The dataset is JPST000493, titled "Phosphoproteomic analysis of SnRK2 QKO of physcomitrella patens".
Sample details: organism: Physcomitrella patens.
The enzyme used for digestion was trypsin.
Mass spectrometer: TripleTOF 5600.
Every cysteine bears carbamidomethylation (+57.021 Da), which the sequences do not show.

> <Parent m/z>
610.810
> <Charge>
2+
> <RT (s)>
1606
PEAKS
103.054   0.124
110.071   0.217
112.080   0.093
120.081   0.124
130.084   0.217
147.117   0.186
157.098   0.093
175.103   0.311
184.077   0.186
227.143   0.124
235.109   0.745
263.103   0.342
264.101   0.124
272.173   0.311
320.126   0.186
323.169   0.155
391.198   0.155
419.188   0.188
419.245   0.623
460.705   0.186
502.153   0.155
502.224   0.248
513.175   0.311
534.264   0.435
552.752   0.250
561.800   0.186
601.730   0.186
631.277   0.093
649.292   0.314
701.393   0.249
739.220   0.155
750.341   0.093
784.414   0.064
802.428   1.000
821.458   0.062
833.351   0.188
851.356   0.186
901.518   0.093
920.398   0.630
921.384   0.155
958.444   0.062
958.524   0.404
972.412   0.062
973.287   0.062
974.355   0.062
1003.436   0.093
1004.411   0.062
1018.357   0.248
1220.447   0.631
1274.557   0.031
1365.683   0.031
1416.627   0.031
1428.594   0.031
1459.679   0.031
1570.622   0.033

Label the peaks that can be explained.
701.393 = y6; 802.428 = y7; 958.524 = y9; 263.103 = b2; 320.126 = b3; 419.188 = b4; 649.292 = b6; 750.341 = b7; 130.084 = y1-NH3; 227.143 = y2-NH3; 784.414 = y7-H2O; 502.224 = b5-H2O; 631.277 = b6-H2O; 235.109 = a2; 391.198 = a4; 120.081 = immonium F

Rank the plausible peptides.
DFGVTETLNPK
Estimated confidence: 99%

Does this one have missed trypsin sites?
None.